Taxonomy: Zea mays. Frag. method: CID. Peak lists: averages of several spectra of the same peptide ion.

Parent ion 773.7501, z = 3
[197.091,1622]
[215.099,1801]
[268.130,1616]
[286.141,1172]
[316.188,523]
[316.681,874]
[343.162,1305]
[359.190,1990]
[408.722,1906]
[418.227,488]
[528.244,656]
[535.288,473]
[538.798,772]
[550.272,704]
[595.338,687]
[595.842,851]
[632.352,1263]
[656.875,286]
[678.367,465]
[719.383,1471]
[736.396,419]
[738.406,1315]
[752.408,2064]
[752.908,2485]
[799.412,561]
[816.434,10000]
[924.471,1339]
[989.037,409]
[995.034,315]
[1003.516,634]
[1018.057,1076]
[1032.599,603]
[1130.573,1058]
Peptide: (+42.01)-ATAGGGAGHLKLLGAWPSPFVNR
ID confidence: 90%
Mods: acetylation on the N-terminus
Matched intensity: 75%
Bonds covered: 9 of 22
Order not fixed by the main ion series: A1-T2, G5-A7, G8-L12, G14-W16, P19-R23
Explained peaks: 197.091 [b2-H2O]; 215.099 [b2]; 268.130 [b3-H2O]; 286.141 [b3]; 316.681 [y5++]; 343.162 [b4]; 408.722 [y7++]; 528.244 [b7]; 538.798 [b12++]; 595.338 [b13++]; 595.842 [b13++ isotope]; 632.352 [y5]; 719.383 [y6]; 752.408 [b16++]; 752.908 [b16++ isotope]; 799.412 [y7-NH3]; 816.434 [y7]; 989.037 [y19++]; 1130.573 [y10]